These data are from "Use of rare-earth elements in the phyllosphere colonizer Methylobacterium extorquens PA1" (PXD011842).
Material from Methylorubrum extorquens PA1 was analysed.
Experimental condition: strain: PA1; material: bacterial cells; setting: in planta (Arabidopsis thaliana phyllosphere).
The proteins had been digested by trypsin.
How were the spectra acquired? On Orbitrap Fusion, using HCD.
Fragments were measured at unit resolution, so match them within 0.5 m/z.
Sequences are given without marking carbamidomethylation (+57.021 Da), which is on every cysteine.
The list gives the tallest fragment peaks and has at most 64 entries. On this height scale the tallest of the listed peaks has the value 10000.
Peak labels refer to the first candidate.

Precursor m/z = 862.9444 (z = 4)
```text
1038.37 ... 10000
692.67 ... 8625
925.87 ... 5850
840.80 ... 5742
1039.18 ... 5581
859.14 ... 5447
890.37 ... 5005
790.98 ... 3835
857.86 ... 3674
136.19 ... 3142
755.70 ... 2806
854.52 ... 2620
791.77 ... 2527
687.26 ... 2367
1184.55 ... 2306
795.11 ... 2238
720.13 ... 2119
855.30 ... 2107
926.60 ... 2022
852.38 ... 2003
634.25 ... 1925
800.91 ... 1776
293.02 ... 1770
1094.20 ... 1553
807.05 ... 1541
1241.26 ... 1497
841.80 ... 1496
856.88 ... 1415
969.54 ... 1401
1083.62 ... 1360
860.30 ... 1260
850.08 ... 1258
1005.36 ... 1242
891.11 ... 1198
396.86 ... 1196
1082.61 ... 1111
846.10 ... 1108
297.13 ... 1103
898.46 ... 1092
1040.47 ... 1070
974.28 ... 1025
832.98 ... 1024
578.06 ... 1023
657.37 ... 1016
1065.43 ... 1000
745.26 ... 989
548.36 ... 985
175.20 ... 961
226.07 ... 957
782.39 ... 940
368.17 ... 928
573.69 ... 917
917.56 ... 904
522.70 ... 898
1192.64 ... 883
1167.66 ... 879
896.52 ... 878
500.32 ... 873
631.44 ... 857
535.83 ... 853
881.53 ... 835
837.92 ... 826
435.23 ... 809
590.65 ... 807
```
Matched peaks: {"175.20": "y1", "720.13": "y13^2+", "790.98": "y15^2+", "840.80": "y16^2+", "890.37": "y17^2+", "1038.37": "y20^2+", "692.67": "y20^3+", "1184.55": "y22^2+", "500.32": "b6", "898.46": "b10", "969.54": "b11", "1082.61": "b12", "297.13": "b4-NH3", "925.87": "y18^2+ or b19-H2O^2+", "136.19": "imm. Y"}
Ranked matches:
1. ANAGDAEGLVALYEPQAVVAAGDIVATGHDEIRR, 0.90
Modified residues: none; Molecular formula: C148H238N44O51; Calculated mass: 3447.7383 Da; Mass error: +3.0 ppm; Matched intensity: 41%; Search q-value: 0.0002; Observed mass: 3447.748 Da; Order not fixed by the main ion series: A1-A6, E7-V10, Y13-E14, P15-A17, G22-R33